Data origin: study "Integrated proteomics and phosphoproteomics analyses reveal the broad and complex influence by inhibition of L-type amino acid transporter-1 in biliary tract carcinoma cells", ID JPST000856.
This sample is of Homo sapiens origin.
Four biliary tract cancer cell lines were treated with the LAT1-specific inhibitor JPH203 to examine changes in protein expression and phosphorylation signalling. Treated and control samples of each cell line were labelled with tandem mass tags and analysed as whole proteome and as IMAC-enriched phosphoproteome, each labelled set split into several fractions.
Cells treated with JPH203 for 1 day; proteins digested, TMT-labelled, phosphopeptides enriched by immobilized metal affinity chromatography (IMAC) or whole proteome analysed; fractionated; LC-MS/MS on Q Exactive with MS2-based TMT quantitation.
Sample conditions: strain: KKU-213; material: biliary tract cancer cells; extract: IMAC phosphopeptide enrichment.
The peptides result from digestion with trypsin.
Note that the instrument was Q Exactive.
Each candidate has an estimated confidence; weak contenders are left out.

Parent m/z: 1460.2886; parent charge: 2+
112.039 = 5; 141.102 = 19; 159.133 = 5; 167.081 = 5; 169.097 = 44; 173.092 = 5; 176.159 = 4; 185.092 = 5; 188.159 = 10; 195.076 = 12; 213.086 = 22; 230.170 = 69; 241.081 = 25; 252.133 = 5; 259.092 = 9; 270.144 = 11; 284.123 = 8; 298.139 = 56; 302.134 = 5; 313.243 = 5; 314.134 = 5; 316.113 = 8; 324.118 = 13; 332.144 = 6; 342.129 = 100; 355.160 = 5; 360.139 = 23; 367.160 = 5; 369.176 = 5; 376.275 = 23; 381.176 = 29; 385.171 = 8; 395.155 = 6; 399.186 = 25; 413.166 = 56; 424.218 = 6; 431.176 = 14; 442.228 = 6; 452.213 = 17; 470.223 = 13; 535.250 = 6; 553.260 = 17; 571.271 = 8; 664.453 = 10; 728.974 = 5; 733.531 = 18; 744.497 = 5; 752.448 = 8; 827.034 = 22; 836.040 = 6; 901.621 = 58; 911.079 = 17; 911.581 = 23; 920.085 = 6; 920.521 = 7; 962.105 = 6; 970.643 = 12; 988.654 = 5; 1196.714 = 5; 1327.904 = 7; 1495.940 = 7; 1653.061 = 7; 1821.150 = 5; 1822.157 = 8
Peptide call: [Acetyl]-SETAPAETATPAPVEK[TMT6plex]S[Phospho]PAK[TMT6plex]K[TMT6plex], probability 99%
PTMs: acetylation on the N-terminus, a TMT 6/10/11-plex tag on K16, phosphorylation on S17, a TMT 6/10/11-plex tag on K20 and a TMT 6/10/11-plex tag on K21
Species: Homo sapiens
Stretches of unproven order: S1-E2, P5-S17, P18-A19
Fragment annotation: 342.129 b3-H2O; 230.170 whole tag; 901.621 y4; 298.139 int PAE; 413.166 b4-H2O; 241.081 b2-H2O; 399.186 int ETAP; 911.581 y11-H3PO4++ M+1; 360.139 b3; 376.275 y1; 733.531 y2; 911.079 y11-H3PO4++; 431.176 b4; 470.223 int PAETA; 970.643 y5-H3PO4; 270.144 int TAP; 259.092 b2; 284.123 int ETA-H2O; 1822.157 y11-H3PO4 M+1; 571.271 int PAETAT; 1653.061 y9-H3PO4; 1327.904 y6-H3PO4; 332.144 a3; 1821.150 y11-H3PO4; 252.133 int TAP-H2O; 369.176 int APAE; 302.134 int ETA